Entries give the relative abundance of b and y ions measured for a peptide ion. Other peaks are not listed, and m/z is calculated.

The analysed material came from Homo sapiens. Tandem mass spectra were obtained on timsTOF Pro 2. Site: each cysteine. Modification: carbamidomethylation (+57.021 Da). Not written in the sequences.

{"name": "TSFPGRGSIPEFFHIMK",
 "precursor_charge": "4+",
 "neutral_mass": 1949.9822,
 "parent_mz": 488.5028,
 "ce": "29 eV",
 "mz_values": [391.237, 433.208, 524.768, 528.296, 646.331, 675.365, 790.384, 822.433, 951.476, 1000.521, 1048.528],
 "intensity_values": [100, 70, 77, 98, 62, 72, 72, 88, 47, 47, 78],
 "ann": ["y3", "b4", "y8++", "y4", "b6", "y5", "b8", "y6", "y7", "b10", "y8"]}

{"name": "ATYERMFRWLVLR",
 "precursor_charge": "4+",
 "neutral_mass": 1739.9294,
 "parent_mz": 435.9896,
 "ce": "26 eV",
 "mz_values": [288.203, 500.355, 560.826, 686.435, 703.398],
 "intensity_values": [85, 68, 100, 75, 88],
 "ann": ["y2", "y4", "y8++", "y5", "y10++"]}

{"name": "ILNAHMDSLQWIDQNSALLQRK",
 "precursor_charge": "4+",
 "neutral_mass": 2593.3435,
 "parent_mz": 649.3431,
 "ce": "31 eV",
 "mz_values": [303.214, 329.224, 341.218, 364.742, 431.272, 441.711, 465.280, 529.309, 544.357, 549.314, 562.282, 586.823, 643.365, 655.322, 657.441, 680.355, 711.864, 728.478, 736.404, 795.382, 800.434, 815.510, 833.406, 856.976, 882.414, 890.428, 900.492, 929.553, 995.498, 1023.525, 1057.611, 1123.556, 1127.573, 1172.638, 1184.595, 1285.722, 1309.636, 1537.747],
 "intensity_values": [20, 38, 40, 42, 41, 50, 53, 60, 44, 19, 58, 74, 58, 50, 100, 33, 69, 45, 74, 42, 73, 42, 29, 52, 89, 41, 61, 39, 33, 29, 79, 38, 31, 34, 13, 9, 22, 9],
 "ann": ["y2", "y5++", "b3", "y6++", "y3", "b8++", "y8++", "y9++", "y4", "b5", "b10++", "y10++", "y11++", "b11++", "y5", "b6", "b12++", "y6", "y12++", "b7", "y13++", "y7", "b14++", "y14++", "b8", "b15++", "y15++", "y8", "b9", "y17++", "y9", "b10", "y19++", "y10", "y20++", "y11", "b11", "b13"]}